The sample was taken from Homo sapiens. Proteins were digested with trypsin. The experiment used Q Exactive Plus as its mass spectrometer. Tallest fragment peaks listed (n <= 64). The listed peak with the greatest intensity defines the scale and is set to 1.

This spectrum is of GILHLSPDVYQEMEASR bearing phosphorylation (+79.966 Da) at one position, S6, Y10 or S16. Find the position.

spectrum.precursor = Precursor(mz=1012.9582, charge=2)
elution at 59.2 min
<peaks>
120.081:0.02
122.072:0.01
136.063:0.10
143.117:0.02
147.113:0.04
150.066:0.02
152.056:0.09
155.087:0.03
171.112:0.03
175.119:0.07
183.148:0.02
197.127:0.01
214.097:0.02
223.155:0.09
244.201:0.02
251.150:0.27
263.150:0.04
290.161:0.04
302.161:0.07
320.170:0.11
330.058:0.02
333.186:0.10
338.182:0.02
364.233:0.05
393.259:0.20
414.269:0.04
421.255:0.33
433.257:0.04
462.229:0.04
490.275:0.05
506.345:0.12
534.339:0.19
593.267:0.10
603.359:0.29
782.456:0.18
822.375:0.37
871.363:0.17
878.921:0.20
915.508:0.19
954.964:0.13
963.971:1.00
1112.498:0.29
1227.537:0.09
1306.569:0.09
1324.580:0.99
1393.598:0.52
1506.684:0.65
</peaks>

So it is S6: GILHLS[Phospho]PDVYQEMEASR. The modification must be on S6, not on Y10, to fit y9 at 1112.498, y10 at 1227.537 and y11 at 1324.580. Fits S6, not S16: y5 at 593.267, y9 at 1112.498 and y11 at 1324.580.

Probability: 0.99
Peak assignments: 143.12 a2, 171.11 b2, 175.12 y1, 223.16 int. LH-CO, 251.15 int. LH, 333.19 y3, 364.23 int. ILH, 393.26 a4, 421.26 b4, 462.23 y4, 506.35 a5, 534.34 b5, 593.27 y5, 603.36 b6-H3PO4, 822.38 y14-H3PO4^2+, 871.36 y14^2+, 878.92 y15-H3PO4^2+, 963.97 p-H3PO4^2+, 1112.50 y9, 1227.54 y10, 1306.57 y11-H2O, 1324.58 y11, 1393.60 y12-H3PO4, 1506.68 y13-H3PO4